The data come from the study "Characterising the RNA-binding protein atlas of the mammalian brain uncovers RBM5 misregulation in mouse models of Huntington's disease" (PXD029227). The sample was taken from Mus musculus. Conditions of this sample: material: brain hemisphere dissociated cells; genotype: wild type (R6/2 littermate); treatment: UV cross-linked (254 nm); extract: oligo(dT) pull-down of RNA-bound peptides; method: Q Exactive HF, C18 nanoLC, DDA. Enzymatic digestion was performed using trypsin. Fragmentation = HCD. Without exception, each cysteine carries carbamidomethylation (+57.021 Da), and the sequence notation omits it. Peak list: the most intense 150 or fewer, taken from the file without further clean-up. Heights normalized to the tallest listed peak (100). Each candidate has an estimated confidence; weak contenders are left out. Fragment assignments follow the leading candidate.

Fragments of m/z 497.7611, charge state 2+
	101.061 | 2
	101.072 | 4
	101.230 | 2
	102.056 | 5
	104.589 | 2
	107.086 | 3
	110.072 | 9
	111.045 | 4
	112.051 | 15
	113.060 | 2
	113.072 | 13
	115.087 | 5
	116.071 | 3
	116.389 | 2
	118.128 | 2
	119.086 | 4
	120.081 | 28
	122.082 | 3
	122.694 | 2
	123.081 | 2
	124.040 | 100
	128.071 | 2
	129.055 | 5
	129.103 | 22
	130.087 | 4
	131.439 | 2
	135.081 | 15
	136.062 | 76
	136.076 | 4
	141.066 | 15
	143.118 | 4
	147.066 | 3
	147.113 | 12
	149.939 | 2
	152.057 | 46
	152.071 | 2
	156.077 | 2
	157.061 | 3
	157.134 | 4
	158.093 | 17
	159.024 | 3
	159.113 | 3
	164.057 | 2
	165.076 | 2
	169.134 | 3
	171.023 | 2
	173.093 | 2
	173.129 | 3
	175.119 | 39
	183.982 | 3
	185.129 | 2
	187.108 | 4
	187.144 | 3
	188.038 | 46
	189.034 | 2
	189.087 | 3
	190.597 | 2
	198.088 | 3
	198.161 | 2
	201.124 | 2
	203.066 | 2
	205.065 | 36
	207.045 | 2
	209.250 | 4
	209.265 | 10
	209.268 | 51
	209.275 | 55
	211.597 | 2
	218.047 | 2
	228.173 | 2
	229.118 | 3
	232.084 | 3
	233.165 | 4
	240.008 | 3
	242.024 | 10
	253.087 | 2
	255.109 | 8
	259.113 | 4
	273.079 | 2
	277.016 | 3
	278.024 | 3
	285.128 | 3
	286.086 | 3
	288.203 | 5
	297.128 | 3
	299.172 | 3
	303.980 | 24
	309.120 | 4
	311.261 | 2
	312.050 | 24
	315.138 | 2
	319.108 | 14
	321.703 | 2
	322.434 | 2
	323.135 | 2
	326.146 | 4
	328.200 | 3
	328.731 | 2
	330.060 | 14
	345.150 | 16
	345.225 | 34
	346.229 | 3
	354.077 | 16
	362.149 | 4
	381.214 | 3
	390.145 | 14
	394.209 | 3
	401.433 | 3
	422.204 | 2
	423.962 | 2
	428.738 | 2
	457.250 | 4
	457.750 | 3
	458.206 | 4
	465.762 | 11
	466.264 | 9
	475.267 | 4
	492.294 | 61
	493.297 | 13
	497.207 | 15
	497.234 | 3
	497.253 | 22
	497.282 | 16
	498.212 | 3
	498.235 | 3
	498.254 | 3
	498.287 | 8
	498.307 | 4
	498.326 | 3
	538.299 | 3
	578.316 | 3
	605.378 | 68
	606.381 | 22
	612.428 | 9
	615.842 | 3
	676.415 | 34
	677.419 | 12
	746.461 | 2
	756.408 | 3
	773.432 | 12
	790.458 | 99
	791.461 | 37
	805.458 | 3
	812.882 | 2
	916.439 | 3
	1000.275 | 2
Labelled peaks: 175.119 y1, 288.203 y2, 345.225 y3, 492.294 y4, 605.378 y5, 676.415 y6, 790.458 y7, 205.065 b2, 319.108 b3, 390.145 b4, 158.093 y1-NH3, 328.200 y3-NH3, 475.267 y4-NH3, 773.432 y7-NH3, 141.066 b2-CH4SO, 255.109 b3-CH4SO, 326.146 b4-CH4SO, 756.408 b8-CH4SO, 362.149 a4, 465.762 p-CH4SO 2+, 299.172 internal-NAL, 120.081 immonium F, 346.229 y3 isotope, 466.264 p-CH4SO 2+ isotope, 493.297 y4 isotope, 606.381 y5 isotope, 677.419 y6 isotope, 791.461 y7 isotope
Sequence: GM(ox)NALFGLR
Confidence: almost certain
Alternative assignments: -
Modifications: oxidation on M2; Molecular formula: C43H71N13O12S; Monoisotopic mass: 993.5066 Da; Intensity explained: 40%; Bond coverage: 7 of 8; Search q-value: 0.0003; Protein match: C2 domain-containing protein 5 (C2cd5, Q7TPS5); Residues: 557-565